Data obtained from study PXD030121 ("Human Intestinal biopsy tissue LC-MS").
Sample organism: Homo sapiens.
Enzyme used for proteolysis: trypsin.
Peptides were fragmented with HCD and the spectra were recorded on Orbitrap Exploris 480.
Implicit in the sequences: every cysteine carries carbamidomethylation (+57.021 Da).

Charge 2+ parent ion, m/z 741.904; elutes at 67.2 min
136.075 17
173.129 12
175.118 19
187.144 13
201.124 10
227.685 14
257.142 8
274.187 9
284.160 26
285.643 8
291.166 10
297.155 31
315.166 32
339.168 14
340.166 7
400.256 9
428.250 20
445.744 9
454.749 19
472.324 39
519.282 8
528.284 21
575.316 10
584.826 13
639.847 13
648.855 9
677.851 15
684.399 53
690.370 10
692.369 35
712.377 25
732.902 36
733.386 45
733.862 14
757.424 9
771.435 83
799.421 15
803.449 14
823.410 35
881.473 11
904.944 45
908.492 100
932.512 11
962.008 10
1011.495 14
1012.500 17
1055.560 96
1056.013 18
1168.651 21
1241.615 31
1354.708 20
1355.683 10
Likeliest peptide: VSQIFHSPDLAIR, probability 99%
PTMs: none | Chemical formula: C67H107N19O19 | Theoretical neutral mass: 1481.7991 Da | Measured neutral mass: 1481.793 Da | Peptide ends: one end was not made by the enzyme | Order not fixed by the main ion series: P8-D9, L10-I12
Peak assignments: y1 175.118 | b3-H2O 297.155 | b3 315.166 | a4 400.256 | b4 428.250 | y8-H2O++ 445.744 | y8++ 454.749 | y4 472.324 | y9-H2O++ 519.282 | y9++ 528.284 | b5 575.316 | y10++ 584.826 | y11-H2O++ 639.847 | y11++ 648.855 | y6 684.399 | y12++ 692.369 | b6 712.377 | p-H2O++ 732.902 | p-NH3++ 733.386 | y7 771.435 | y8 908.492 | b9 1011.495 | b9 isotope 1012.500 | y9 1055.560 | y10 1168.651